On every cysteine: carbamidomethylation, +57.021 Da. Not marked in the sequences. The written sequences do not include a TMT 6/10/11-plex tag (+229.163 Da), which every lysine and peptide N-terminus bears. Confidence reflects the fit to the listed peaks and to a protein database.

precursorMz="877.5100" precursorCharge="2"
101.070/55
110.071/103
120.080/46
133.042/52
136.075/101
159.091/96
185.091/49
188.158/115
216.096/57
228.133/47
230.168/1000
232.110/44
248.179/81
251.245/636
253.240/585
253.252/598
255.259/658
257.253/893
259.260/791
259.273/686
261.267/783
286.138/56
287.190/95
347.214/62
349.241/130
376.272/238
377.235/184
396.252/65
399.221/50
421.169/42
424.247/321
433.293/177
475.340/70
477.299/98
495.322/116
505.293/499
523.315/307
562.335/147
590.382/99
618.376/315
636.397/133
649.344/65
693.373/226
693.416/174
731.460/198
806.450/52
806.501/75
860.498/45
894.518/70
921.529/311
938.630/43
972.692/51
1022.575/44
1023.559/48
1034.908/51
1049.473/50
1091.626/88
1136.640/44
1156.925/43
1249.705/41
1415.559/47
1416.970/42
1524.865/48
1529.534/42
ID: FQILYQEQVK (confidence 0.99)
Modifications: only the fixed ones
Elemental formula: C77[13C]8H134N16[15N]2O21
Share of listed intensity explained: 26%
Backbone bonds with an ion: 8 of 9
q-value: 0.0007
Protein's organism: Mytilus galloprovincialis
Observed mass: 1753.005 Da
Fragment annotation: 101.07 = immonium Q, 120.08 = immonium F, 136.08 = immonium Y, 230.17 = intact tag, 349.24 = a1, 376.27 = y1, 377.24 = b1, 475.34 = y2, 477.30 = a2, 505.29 = b2, 590.38 = a3, 618.38 = b3, 731.46 = b4, 860.50 = y5, 894.52 = b5, 1022.58 = b6, 1023.56 = y6, 1136.64 = y7
Likely interfering peptide: GHVIGIDLGTTNSCVAIMEGK, charge 3, m/z 877.47; its peaks: 424.25 = b2, 433.29 = y2, 523.32 = b3, 562.34 = y3, 636.40 = b4, 693.37 = y4, 693.42 = b5, 806.50 = b6, 921.53 = b7, 1091.63 = b9

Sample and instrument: Origin (species): Mytilus galloprovincialis. Sample details: material: oocytes; multiplexed conditions: seawater control, DMSO 1.5 M, ethylene glycol 1.5 M, each cryoprotectant with flash freezing or monitored slow freezing; fraction: 7. Protease for the digest: trypsin. Spectra were acquired on LTQ Orbitrap Elite.